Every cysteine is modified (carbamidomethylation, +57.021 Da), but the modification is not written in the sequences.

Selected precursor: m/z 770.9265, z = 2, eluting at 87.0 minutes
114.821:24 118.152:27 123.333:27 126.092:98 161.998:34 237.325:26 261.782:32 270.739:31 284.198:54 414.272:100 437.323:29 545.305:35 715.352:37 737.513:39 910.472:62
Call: SFLK(+42.01)LYTTMPVAK
Probability: 90%
Modified residues: acetylation on K4 | Mass error: +0.9 ppm | Share of listed intensity explained: 45% | Cleavages seen: 3 of 12 | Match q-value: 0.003 | Species: Mus musculus | Neutral mass: 1539.838 Da | Stretches of unproven order: S1-L5, Y6-T8, P10-K13
Ions assigned:
immonium K(ac)-NH3: 126.09
y4: 414.27
y5: 545.31
y8: 910.47

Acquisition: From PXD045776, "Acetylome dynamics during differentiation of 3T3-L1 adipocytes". The specimen is from Mus musculus. The sample: strain: 3T3-L1; material: differentiating adipocyte cells; extract: acetyl-lysine peptide immunoaffinity enrichment. The peptides result from digestion with trypsin. Acquisition was done on Q Exactive HF.